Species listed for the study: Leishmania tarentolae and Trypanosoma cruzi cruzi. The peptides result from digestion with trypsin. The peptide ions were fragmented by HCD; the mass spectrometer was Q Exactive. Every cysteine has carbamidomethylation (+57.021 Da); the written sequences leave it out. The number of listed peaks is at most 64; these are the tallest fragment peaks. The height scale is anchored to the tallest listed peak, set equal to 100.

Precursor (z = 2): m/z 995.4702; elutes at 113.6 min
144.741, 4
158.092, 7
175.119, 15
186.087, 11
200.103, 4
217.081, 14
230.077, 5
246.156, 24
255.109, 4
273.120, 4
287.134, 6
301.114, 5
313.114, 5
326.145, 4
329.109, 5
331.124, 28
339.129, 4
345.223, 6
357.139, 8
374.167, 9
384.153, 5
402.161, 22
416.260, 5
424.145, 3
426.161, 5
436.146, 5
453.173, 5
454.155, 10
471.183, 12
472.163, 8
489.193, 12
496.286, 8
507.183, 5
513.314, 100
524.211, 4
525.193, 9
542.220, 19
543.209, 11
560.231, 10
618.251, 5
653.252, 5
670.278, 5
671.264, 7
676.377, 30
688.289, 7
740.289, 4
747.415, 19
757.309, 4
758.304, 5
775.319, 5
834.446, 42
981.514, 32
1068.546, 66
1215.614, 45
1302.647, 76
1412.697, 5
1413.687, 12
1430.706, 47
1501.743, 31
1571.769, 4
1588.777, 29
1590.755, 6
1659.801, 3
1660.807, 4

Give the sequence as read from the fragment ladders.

The precursor ion at m/z 995.4702 carries charge 2+, so its neutral mass is 1988.926 Da.

y series from the C-terminal end, starting value H2O + H+ (19.018):
y1 175.119: +156.101 = R
y2 246.156: +71.037 = A
y3 345.223: +99.067 = V
y4 416.260: +71.037 = A
y5 513.314: +97.054 = P
y6 676.377: +163.063 = Y
y7 747.415: +71.038 = A
y8 834.446: +87.031 = S
y9 981.514: +147.068 = F
y10 1068.546: +87.032 = S
y11 1215.614: +147.068 = F
y12 1302.647: +87.033 = S
y13 1430.706: +128.059 = Q
y14 1501.743: +71.037 = A
y15 1588.777: +87.034 = S
y16 1659.801: +71.024 = A
Difference between MH+ and the last y ion: 330.13 = a gap (residues unknown)

b ions in order from the N-terminus, measured from a proton (1.007):
b2 217.081: +216.074 = a gap consistent with D + T, or E + S
b3 331.124: +114.043 = N
b4 402.161: +71.037 = A
b5 489.193: +87.032 = S
b6 560.231: +71.038 = A
b7 688.289: +128.058 = Q
b8 775.319: +87.030 = S

Putting the steps together: <gap 216.074>NASAQSFSFSAYPAVAR. This is not a full sequence.

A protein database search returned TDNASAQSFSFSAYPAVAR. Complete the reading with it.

216.074: TD, 216.075 by calculation
Calculated mass 1988.923 Da; observed 1988.926 Da.

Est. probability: 99%
Labelled peaks:
ion	m/z
y1	175.119
y2	246.156
y3	345.223
y4	416.260
y5	513.314
y6	676.377
y7	747.415
y8	834.446
y9	981.514
y10	1068.546
y11	1215.614
y12	1302.647
y13	1430.706
y14	1501.743
y15	1588.777
y16	1659.801
b2	217.081
b3	331.124
b4	402.161
b5	489.193
b6	560.231
b7	688.289
b8	775.319
y1-NH3	158.092
y5-NH3	496.286
y13-H2O	1412.697
y13-NH3	1413.687
b3-H2O	313.114
b4-H2O	384.153
b5-H2O	471.183
b5-NH3	472.163
b6-H2O	542.220
b6-NH3	543.209
b7-H2O	670.278
b7-NH3	671.264
b8-H2O	757.309
a4	374.167
int(NA)	186.087
int(AQ)	200.103
int(DN)	230.077
int(NAS-H2O)	255.109
int(NAS)	273.120
int(SAQ)	287.134
int(DNA)	301.114
y16 isotope	1660.807